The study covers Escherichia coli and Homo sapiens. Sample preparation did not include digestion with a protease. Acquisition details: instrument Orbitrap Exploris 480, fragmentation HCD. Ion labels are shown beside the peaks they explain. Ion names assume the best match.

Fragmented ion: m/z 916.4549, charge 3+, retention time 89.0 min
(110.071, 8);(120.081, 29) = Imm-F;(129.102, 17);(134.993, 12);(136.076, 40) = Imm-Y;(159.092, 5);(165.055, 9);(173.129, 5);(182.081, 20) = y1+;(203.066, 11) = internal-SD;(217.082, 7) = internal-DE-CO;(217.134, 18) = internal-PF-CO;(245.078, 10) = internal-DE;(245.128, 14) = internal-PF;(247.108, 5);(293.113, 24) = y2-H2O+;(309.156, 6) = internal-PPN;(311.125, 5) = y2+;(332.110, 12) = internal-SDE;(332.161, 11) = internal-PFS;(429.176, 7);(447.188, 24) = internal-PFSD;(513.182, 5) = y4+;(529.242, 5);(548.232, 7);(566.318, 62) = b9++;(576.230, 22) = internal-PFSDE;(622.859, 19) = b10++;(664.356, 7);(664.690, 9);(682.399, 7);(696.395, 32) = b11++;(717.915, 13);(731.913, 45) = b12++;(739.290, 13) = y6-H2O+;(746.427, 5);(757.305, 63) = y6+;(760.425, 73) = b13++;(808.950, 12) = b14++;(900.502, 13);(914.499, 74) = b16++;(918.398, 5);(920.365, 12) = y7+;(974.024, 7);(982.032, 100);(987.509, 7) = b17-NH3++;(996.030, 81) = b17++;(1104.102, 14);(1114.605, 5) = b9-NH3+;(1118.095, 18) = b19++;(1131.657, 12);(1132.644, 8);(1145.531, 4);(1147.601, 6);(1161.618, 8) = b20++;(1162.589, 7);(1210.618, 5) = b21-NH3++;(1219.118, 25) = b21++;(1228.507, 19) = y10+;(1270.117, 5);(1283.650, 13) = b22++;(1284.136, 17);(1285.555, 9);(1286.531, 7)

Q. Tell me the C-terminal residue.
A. Tyrosine, symbol Y.

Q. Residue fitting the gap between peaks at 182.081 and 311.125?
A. The match is glutamate (E): gap 129.044, residue mass 129.043.

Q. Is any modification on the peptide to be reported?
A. Nope.

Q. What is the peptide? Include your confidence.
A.
  RNVRYLTLDIFAGPPNYPFSDEY - very high

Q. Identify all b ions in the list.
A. b9, b10, b11, b12, b13, b14, b16, b17, b19, b20, b21 and b22.

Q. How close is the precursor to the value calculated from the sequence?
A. Expected m/z 916.4536; deviation +1.4 ppm.

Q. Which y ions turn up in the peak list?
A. y1, y2, y4, y6, y7 and y10.